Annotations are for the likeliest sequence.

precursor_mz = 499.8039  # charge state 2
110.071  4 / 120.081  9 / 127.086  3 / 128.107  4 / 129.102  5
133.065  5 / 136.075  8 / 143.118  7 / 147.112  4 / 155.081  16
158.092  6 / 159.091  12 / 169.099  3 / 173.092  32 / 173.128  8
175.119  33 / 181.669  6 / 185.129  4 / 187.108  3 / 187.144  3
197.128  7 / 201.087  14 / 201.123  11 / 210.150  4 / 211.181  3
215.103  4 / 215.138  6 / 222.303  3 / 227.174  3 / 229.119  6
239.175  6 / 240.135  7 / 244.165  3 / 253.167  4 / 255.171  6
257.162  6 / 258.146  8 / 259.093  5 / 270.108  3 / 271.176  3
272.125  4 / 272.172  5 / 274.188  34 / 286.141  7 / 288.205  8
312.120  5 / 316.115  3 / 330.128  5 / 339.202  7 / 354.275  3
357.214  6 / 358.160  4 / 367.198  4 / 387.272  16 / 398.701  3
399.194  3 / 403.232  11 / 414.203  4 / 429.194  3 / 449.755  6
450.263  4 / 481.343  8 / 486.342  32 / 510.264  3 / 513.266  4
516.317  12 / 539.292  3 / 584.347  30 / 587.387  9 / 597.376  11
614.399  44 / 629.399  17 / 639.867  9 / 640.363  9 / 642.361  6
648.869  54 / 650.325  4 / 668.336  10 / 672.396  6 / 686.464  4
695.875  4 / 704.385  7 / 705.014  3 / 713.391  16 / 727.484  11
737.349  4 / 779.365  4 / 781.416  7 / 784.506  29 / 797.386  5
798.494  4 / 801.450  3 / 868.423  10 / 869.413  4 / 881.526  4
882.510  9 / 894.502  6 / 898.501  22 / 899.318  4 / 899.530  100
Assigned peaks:
ion	m/z
y1+	175.119
y2+	288.205
y3+	387.272
y4+	486.342
y5+	614.399
y6+	727.484
y7+	784.506
y8+	899.530
y8++	450.263
b2+	215.103
b3+	272.125
b5+	513.266
y1-NH3+	158.092
y2-NH3+	271.176
y5-NH3+	597.376
y8-NH3+	882.510
b4-H2O+	367.198
a2+	187.108
internal N[+0.9840]GL	286.141
Assignment: VN[+0.9840]GLQVVLR, 99%
Modifications: deamidation on N2; Molecular formula: C44H79N13O13; Theoretical neutral mass: 997.5920 Da; Mass error: +1.2 ppm; Explained intensity: 34%; Order taken from the database: none

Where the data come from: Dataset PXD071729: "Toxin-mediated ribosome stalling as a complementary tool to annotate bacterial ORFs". The sample analysed here came from Mycobacterium tuberculosis H37Rv. The proteins had been digested by trypsin. The data come from Orbitrap Eclipse.